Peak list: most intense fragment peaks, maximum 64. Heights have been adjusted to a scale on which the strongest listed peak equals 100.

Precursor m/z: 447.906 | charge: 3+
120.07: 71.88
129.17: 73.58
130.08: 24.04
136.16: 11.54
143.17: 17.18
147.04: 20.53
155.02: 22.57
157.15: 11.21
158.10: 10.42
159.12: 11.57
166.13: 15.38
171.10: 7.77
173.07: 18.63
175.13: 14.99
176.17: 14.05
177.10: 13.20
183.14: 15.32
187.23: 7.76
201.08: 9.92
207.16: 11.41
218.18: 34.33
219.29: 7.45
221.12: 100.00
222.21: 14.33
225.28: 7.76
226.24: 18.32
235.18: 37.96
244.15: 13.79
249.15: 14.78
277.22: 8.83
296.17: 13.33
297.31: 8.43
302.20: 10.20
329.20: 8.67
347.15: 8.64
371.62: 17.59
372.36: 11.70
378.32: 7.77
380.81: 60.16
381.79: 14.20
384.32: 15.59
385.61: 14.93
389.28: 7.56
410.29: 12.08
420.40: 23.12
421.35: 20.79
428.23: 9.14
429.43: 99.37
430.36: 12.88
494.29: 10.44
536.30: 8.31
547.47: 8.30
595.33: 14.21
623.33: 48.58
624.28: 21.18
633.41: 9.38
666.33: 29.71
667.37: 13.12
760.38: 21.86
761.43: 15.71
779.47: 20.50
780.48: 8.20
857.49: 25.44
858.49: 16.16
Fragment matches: 120.07 -> immonium F, 129.17 -> y1-H2O, 147.04 -> y1, 218.18 -> y2, 221.12 -> a2, 249.15 -> b2, 302.20 -> b3-H2O, 329.20 -> y3-H2O, 347.15 -> y3, 494.29 -> y4, 547.47 -> y10^2, 595.33 -> y5, 666.33 -> y6, 667.37 -> y6 isotope, 779.47 -> y7, 780.48 -> y7 isotope
Sequence: TFADKLATFEAK
Confidence: 99%
Also possible: none
Calculated monoisotopic mass: 1340.6976 Da
Intensity explained: 34%
Backbone bonds with an ion: 8 of 11
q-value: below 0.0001

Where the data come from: organism=Escherichia coli. Sample conditions: material: cell pellet; medium: Mueller-Hinton II broth; time: overnight culture. Proteolysis was carried out with trypsin. Run on Orbitrap Fusion Lumos, fragmented with HCD. The fragment scans are low resolution (about ±0.5 m/z).